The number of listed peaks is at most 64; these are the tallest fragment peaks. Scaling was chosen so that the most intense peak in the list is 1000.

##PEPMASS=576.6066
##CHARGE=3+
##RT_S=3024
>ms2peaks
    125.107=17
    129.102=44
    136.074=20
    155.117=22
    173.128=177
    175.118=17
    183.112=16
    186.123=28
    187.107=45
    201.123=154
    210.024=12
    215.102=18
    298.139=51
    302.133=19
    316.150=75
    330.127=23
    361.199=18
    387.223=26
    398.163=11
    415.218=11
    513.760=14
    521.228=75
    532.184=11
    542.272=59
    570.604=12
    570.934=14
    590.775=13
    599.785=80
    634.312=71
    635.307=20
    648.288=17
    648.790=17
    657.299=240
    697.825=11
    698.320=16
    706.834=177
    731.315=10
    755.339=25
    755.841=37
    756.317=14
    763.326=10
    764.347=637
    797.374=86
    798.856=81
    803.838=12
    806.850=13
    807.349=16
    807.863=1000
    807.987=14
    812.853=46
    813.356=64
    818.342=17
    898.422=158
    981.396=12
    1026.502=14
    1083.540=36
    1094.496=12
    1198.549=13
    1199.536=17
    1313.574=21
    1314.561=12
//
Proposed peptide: LSDVDDGKTYIC(cam)WR 99%
Mods: carbamidomethylation on C12; Elemental formula: C75H114N20O25S; Error: -0.3 ppm; Protein: Elongator complex protein 1 (elp1, O59704); Residues: 203-216; Organism: Schizosaccharomyces pombe; Measured neutral mass: 1726.798 Da
Annotated peaks:
* 136.074 = imm. Y
* 173.128 = a2+
* 175.118 = y1+
* 183.112 = b2-H2O+
* 186.123 = int GK
* 187.107 = int DV-CO
* 201.123 = b2+
* 215.102 = int DV
* 298.139 = b3-H2O+
* 302.133 = int SDV
* 316.150 = b3+
* 330.127 = int DVD
* 361.199 = y2+
* 387.223 = a4+
* 415.218 = b4+
* 513.760 = y7++
* 521.228 = y3+
* 542.272 = y8++
* 570.604 = precursor-H2O+++
* 570.934 = precursor-NH3+++
* 590.775 = y9-H2O++
* 599.785 = y9++
* 634.312 = y4+
* 648.288 = y10-H2O++
* 648.790 = y10-NH3++
* 657.299 = y10++
* 697.825 = y11-H2O++
* 698.320 = y11-NH3++
* 706.834 = y11++
* 755.339 = y12-H2O++
* 755.841 = y12-H2O++ M+1
* 764.347 = y12++
* 797.374 = y5+
* 798.856 = y13-H2O++
* 807.863 = y13++
* 813.356 = b8-NH3+
* 898.422 = y6+
* 1083.540 = y8+
* 1094.496 = b10+

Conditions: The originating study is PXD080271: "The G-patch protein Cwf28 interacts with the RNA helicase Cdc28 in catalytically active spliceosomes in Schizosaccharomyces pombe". Species sampled: Schizosaccharomyces pombe. The sample: strain: h- cwf28-TAP::KanMX4; genotype: Cwf28 C-terminally TAP-tagged; material: tandem affinity purification eluate from cells; treatment: bait: Cwf28-TAP; medium: YE + 5S, 32 °C; extract: tandem affinity purification, tryptic digest. The proteins had been digested by trypsin. For these measurements the instrument was LTQ Orbitrap Elite and fragmentation was done by HCD.